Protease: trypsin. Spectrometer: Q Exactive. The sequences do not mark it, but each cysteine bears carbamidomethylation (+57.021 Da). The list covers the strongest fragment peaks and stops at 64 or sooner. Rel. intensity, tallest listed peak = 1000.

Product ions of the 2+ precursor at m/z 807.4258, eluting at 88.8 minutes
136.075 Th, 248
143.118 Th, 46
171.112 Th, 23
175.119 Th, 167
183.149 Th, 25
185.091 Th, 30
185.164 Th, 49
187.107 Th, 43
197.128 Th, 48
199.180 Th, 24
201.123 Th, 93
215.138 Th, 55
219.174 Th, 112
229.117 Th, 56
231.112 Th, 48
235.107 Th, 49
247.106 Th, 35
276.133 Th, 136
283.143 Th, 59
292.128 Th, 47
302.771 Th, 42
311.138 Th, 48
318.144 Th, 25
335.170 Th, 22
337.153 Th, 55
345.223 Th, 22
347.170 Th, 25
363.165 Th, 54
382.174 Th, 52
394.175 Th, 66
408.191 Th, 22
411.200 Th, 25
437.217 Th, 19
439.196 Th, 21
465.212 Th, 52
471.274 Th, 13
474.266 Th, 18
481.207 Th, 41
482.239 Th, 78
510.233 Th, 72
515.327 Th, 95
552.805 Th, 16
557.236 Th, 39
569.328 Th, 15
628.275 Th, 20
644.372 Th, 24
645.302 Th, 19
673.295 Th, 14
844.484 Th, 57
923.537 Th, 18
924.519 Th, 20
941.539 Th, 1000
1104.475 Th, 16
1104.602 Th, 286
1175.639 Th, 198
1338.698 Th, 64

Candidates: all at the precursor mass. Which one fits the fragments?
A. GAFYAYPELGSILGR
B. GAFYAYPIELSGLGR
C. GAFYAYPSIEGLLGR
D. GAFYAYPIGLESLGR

Answer: C

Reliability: 90%
Fragment matches: {"immonium Y": 136.075, "internal GL-CO": 143.118, "internal GL": 171.112, "y1": 175.119, "internal PS": 185.091, "internal SI": 201.123, "internal YA": 235.107, "b3": 276.133, "internal FY-CO": 283.143, "internal FY": 311.138, "y3": 345.223, "internal AFY": 382.174, "a4": 411.200, "b4": 439.196, "y9^2": 471.274, "a5": 482.239, "b5": 510.233, "y5": 515.327, "y10^2": 552.805, "y6": 644.372, "a6": 645.302, "b6": 673.295, "y8": 844.484, "y9-NH3": 924.519, "y9": 941.539, "y10": 1104.602, "y11": 1175.639, "y12": 1338.698}